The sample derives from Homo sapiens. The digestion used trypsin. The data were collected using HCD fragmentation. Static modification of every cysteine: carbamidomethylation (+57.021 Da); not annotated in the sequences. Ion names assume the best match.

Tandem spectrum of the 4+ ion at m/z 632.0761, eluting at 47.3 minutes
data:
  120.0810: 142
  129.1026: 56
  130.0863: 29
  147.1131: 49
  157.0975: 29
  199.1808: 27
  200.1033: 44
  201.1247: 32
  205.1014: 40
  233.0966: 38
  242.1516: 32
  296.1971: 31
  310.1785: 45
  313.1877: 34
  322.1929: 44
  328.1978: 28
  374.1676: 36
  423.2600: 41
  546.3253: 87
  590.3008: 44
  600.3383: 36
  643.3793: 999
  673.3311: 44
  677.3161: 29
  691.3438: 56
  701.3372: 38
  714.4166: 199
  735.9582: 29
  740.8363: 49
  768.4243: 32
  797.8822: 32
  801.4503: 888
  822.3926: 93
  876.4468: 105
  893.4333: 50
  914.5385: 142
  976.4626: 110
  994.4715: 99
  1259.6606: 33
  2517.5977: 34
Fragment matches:
147.1131: y1+ +K
546.3253: y5+
643.3793: y6+ +P
322.1929: y6++
714.4166: y7+ +A
801.4503: y8+ +S
914.5385: y9+ +I
590.3008: b5+
691.3438: b6+ +T
822.3926: b7+ +M
893.4333: b8+ +A
994.4715: b9+ +T
129.1026: y1-H2O+
130.0863: y1-NH3+
201.1247: y2-NH3+
328.1978: y3-H2O+
313.1877: y6-H2O++
673.3311: b6-H2O+
976.4626: b9-H2O+
740.8363: b14-H2O++
200.1033: int(AQ)
205.1014: int(TM-CO)
233.0966: int(TM)
242.1516: int(QL)
374.1676: int(SSAQ)
120.0810: F immonium
Assignment: DKAFQTMATMSSAQLISAPSLQAK
Match confidence: high
Next best: none
PTMs: none | Molecular formula: C108H181N29O36S2 | Precursor error: +3.5 ppm | Intensity explained: 87% | Bonds covered: 11 of 23 | Source protein: Transcriptional enhancer factor TEF-4 (TEAD2, Q15562) | Neutral mass: 2524.275 Da